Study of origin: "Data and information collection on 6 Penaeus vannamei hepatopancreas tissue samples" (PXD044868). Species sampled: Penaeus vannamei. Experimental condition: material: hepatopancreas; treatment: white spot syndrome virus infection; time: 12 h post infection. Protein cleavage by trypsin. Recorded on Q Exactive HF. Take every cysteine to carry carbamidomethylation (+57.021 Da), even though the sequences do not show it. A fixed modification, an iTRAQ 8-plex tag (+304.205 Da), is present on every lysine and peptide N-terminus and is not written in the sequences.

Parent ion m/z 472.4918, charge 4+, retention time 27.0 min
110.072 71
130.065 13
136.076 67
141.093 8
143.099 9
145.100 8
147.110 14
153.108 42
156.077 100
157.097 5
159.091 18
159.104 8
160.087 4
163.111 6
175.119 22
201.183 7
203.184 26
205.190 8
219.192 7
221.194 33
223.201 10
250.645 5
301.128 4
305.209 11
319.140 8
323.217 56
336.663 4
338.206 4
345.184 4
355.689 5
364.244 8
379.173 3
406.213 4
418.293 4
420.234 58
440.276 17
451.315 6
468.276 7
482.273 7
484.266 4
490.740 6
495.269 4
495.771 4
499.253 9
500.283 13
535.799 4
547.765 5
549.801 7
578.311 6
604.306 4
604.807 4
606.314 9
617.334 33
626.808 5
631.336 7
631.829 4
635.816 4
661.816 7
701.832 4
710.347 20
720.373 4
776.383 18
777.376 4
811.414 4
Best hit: YPDN[Ammonia-loss]RPHGYPLDR
Match probability: 65%
Close rivals: none in contention
Observed mass: 1885.938 Da
Labelled peaks: H immonium at 110.072, Y immonium at 136.076, y1 at 175.119, y12++ at 710.347, y4 at 500.283, b1 at 468.276, y11++ at 661.816, y4-H2O at 482.273, y4++ at 250.645, y6 at 720.373, y10++ M+1 at 604.807, y10++ at 604.306, b4 at 777.376, y12-NH3++ at 701.832